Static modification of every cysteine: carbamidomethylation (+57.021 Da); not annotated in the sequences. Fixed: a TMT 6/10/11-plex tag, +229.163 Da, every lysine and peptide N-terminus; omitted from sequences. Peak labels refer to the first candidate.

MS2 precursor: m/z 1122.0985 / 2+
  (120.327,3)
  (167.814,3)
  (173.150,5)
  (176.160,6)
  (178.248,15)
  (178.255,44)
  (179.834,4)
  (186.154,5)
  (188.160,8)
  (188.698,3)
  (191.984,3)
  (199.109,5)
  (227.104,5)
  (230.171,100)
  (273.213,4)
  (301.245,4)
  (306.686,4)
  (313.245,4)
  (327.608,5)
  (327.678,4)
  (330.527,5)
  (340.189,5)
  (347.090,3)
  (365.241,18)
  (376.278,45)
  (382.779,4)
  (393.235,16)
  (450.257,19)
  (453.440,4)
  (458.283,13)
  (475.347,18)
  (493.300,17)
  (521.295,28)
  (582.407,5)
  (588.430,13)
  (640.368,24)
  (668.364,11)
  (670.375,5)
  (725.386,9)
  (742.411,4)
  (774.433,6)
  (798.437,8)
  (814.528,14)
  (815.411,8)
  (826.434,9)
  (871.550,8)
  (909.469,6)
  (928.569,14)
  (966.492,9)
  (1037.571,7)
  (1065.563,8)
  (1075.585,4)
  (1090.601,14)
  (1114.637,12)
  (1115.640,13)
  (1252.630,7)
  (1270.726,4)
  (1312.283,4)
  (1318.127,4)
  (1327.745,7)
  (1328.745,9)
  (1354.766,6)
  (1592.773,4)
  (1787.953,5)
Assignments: [(376.28, "y(1)"), (475.35, "y(2)"), (588.43, "y(3)"), (814.53, "y(5)"), (871.55, "y(6)"), (928.57, "y(7)"), (1114.64, "y(9)"), (1270.73, "y(11)"), (393.24, "b(1)"), (450.26, "b(2)"), (521.30, "b(3)"), (668.36, "b(4)"), (725.39, "b(5)"), (826.43, "b(6)"), (909.47, "b(7)-CH4SO"), (966.49, "b(8)-CH4SO"), (1065.56, "b(9)-CH4SO"), (365.24, "a(1)"), (493.30, "a(3)"), (640.37, "a(4)"), (798.44, "a(6)"), (340.19, "int(PEL)"), (230.17, "intact tag"), (1115.64, "y(9) iso1")]
Ranking:
* YGAFGTM[Oxidation]GVGEGGPELVK, 0.99
Monoisotopic mass: 2242.1710 Da; Bonds covered: 14 of 17; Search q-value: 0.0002; Taxon: Desulfitobacterium hafniense; Neutral mass: 2242.182 Da

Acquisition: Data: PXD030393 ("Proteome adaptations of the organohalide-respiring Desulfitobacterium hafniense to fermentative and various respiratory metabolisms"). Sample organism: Desulfitobacterium hafniense DCB-2. Digest: trypsin. The instrument in this experiment was Orbitrap Fusion Lumos; ions were fragmented by HCD.